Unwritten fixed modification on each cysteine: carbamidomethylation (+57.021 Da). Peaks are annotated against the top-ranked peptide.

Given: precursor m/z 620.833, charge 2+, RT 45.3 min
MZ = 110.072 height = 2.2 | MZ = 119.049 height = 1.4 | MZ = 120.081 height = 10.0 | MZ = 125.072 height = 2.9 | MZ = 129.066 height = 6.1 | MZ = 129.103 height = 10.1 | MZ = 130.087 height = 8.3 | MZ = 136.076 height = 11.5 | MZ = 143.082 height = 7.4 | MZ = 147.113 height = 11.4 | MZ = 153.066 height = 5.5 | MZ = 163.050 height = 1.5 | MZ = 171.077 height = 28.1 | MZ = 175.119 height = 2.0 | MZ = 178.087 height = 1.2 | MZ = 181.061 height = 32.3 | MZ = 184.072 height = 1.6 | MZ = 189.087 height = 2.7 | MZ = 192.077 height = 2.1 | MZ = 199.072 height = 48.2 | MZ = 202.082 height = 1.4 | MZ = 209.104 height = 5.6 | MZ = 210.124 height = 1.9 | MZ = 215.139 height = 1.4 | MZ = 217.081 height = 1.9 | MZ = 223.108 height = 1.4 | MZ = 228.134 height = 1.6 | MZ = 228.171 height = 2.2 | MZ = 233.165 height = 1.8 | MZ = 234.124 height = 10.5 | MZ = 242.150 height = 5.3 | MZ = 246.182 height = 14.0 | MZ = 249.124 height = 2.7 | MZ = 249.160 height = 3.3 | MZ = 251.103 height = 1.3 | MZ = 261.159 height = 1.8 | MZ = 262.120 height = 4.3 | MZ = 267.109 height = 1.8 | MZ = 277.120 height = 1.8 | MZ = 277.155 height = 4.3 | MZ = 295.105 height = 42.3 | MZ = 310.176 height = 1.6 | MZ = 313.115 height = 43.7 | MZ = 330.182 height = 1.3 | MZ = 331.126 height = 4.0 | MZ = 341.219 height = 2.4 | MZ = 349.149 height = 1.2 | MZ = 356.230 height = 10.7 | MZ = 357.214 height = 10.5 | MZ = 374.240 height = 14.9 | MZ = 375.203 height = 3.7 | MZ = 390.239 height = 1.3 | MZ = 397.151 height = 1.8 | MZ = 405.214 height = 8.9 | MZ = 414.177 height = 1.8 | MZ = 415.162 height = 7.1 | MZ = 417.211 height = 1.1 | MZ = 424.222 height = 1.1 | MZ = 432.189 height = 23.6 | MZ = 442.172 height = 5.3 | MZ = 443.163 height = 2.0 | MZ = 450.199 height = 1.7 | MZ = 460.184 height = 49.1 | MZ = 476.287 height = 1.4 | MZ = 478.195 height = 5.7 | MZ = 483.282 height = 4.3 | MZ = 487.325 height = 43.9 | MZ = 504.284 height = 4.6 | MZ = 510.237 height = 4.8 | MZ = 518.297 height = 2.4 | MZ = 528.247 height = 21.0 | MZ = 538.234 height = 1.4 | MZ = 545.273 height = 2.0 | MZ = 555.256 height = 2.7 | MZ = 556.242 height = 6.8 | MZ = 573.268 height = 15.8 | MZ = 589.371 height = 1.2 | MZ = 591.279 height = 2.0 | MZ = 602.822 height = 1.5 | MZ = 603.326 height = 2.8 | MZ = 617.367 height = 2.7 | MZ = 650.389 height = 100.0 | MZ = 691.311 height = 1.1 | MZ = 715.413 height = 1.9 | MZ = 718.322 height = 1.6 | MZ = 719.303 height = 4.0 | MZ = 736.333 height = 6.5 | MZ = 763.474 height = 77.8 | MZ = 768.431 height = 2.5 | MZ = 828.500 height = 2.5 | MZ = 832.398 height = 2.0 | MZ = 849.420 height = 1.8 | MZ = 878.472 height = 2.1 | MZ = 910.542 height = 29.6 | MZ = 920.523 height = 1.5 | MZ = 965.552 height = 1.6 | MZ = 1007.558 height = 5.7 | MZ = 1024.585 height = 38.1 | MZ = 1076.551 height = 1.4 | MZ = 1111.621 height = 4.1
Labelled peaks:
* 147.113 = y(1)
* 246.182 = y(2)
* 374.240 = y(3)
* 487.325 = y(4)
* 650.389 = y(5)
* 763.474 = y(6)
* 910.542 = y(7)
* 1024.585 = y(8)
* 1111.621 = y(9)
* 217.081 = b(2)
* 331.126 = b(3)
* 478.195 = b(4)
* 591.279 = b(5)
* 129.103 = y(1)-H2O
* 130.087 = y(1)-NH3
* 228.171 = y(2)-H2O
* 356.230 = y(3)-H2O
* 357.214 = y(3)-NH3
* 1007.558 = y(8)-NH3
* 504.284 = y(8)-NH3 2+
* 199.072 = b(2)-H2O
* 313.115 = b(3)-H2O
* 460.184 = b(4)-H2O
* 573.268 = b(5)-H2O
* 736.333 = b(6)-H2O
* 849.420 = b(7)-H2O
* 1076.551 = b(9)-H2O
* 189.087 = a(2)
* 450.199 = a(4)
* 184.072 = internal SN-H2O
* 202.082 = internal SN
* 228.134 = internal QV
* 233.165 = internal FL-CO
* 234.124 = internal NF-CO
* 242.150 = internal LQ
* 249.160 = internal LY-CO
* 261.159 = internal FL
* 262.120 = internal NF
* 277.155 = internal LY
* 341.219 = internal LQV
* 349.149 = internal SNF
* 375.203 = internal NFL
* 390.239 = internal LYL
* 405.214 = internal YLQ
* 424.222 = internal FLY
* 518.297 = internal LYLQ
* 120.081 = immonium F
* 136.076 = immonium Y
What it could be:
  (ac)-SSNFLYLQVK (confident)
PTMs: acetylation on the N-terminus | Theoretical neutral mass: 1239.6499 Da | Explained intensity: 70% | Cleavages seen: 9 of 9 | Measured neutral mass: 1239.651 Da

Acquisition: The specimen is from Homo sapiens. Digestion protease: trypsin. Spectra were acquired by HCD fragmentation.